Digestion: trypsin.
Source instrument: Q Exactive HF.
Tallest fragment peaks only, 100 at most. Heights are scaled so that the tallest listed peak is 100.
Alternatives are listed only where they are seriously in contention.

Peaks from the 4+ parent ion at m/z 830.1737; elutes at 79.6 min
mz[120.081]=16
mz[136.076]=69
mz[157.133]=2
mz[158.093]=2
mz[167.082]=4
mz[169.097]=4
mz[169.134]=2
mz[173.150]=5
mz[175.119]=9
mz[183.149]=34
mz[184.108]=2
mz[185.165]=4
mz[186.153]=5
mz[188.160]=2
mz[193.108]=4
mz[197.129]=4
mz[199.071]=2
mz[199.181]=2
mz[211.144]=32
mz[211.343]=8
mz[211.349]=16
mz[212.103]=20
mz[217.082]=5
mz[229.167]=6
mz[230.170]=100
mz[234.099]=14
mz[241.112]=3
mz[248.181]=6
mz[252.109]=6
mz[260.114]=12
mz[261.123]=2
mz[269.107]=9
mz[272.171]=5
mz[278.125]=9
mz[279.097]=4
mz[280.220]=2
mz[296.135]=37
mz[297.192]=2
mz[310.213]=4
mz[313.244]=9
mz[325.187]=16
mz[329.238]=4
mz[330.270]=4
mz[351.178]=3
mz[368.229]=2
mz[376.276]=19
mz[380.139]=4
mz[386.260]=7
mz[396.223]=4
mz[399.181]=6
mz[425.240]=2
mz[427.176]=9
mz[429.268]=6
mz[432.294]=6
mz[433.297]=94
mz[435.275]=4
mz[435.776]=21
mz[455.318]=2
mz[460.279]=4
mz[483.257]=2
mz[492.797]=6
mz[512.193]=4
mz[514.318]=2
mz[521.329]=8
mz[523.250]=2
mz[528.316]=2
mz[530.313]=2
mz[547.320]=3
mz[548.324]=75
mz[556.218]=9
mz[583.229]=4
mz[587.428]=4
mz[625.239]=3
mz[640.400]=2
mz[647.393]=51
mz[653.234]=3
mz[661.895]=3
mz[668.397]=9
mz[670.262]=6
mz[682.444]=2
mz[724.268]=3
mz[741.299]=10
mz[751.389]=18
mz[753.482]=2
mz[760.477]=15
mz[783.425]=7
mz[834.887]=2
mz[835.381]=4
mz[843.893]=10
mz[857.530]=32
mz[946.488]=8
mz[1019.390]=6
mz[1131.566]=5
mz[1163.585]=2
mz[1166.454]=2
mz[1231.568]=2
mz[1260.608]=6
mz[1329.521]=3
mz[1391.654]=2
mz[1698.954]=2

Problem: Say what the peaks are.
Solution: 120.081 [imm(F)], 136.076 [imm(Y)], 183.149 [PL-CO internal], 184.108 [PN-CO internal], 199.071 [SE-H2O internal], 211.144 [PL internal], 212.103 [PN internal], 217.082 [SE internal], 230.170 [cleaved tag], 241.112 [HM-CO internal], 261.123 [YP internal], 269.107 [HM internal], 278.125 [b3-H2O+], 279.097 [YD internal], 296.135 [b3+], 310.213 [PLV internal], 325.187 [PNL internal], 376.276 [y1+], 396.223 [PNLA internal], 399.181 [a4+], 425.240 [PLVD internal], 427.176 [b4+], 429.268 [y6++], 433.297 [y2+], 455.318 [K[+229.1629]P internal], 483.257 [PNLAS internal], 512.193 [HMEN internal], 521.329 [YK[+229.1629] internal], 530.313 [y3-H2O+], 548.324 [y3+], 556.218 [b5+], 647.393 [y4+], 653.234 [b6-NH3+], 668.397 [FYK[+229.1629] internal], 670.262 [b6+], 682.444 [K[+229.1629]PNL internal], 724.268 [b7-NH3+], 741.299 [b7+], 760.477 [y5+], 783.425 [DFYK[+229.1629] internal], 834.887 [b12-H2O++], 835.381 [b12-NH3++], 843.893 [b12++], 857.530 [y6+], 1019.390 [b9+], 1166.454 [b10+], 1329.521 [b11+]

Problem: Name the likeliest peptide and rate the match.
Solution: GTHMENAYDFYK[+229.1629]PNLASEYPLVDGK[+229.1629]
Certainty: confident

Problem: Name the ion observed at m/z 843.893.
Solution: m/z: 843.893 | Ion: b12++ | Description: the first 12 residues (GTHMENAYDFYK), charge 2+

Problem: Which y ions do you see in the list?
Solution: y1, y2, y3, y4, y5 and y6.